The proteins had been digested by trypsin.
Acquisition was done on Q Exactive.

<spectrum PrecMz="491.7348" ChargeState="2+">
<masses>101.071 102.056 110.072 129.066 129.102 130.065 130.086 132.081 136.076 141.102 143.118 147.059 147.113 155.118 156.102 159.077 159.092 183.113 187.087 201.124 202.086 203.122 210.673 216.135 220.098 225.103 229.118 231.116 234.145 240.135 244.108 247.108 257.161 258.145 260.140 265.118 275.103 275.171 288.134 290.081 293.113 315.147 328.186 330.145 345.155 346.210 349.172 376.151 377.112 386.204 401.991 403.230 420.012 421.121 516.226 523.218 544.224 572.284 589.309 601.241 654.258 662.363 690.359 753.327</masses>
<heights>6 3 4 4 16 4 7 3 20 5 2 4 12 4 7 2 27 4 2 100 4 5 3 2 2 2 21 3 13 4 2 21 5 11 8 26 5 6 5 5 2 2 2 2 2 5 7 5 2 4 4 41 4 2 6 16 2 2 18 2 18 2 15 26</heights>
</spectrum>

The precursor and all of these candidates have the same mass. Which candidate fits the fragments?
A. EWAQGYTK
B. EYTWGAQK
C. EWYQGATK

The answer is B, EYTWGAQK. b and y ions matched to peaks: 1 for A, 7 for B and 1 for C.

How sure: confident, 99%
Labelled peaks: 101.07 -> imm. Q, 102.06 -> a1, 129.10 -> y1-H2O, 130.09 -> y1-NH3, 136.08 -> imm. Y, 147.11 -> y1, 159.09 -> imm. W, 257.16 -> y2-H2O, 258.15 -> y2-NH3, 265.12 -> a2, 275.10 -> b2-H2O, 275.17 -> y2, 293.11 -> b2, 315.15 -> internal-WGA, 345.16 -> internal-TWG, 346.21 -> y3, 376.15 -> b3-H2O, 386.20 -> y4-NH3, 403.23 -> y4, 572.28 -> y5-NH3, 589.31 -> y5, 690.36 -> y6